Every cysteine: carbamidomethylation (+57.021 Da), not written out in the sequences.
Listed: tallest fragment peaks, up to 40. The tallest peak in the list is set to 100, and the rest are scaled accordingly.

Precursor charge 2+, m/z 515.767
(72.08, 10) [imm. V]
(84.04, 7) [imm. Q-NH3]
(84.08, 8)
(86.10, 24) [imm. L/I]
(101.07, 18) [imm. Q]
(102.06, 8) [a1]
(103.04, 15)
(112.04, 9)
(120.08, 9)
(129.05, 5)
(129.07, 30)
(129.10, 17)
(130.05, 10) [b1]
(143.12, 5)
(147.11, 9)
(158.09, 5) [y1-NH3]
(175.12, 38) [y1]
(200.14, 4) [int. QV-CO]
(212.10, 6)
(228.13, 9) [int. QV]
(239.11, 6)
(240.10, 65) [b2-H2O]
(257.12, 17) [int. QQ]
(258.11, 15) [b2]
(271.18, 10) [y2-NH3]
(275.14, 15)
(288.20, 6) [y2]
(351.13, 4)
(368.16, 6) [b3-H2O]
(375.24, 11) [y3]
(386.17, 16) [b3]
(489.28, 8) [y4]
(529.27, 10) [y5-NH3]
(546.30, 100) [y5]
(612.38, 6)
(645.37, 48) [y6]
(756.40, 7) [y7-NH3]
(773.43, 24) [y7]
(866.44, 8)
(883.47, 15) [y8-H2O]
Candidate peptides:
#1 [Acetyl]-SQQVGNSIR: 99%
Modified residues: acetylation on the N-terminus
Theoretical neutral mass: 1029.5203 Da
Backbone bonds with an ion: 8 of 8
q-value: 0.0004
Protein match: GTP-binding protein RHO1 (RHO1, P06780)
Measured neutral mass: 1029.519 Da

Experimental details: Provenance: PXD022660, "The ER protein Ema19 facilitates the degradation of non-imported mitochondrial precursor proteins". The study's record names Chlamydomonas reinhardtii and Saccharomyces cerevisiae. The protease here was trypsin. Spectra from Q Exactive HF. Fragments with a clear isotope pattern were recalculated as singly charged ions.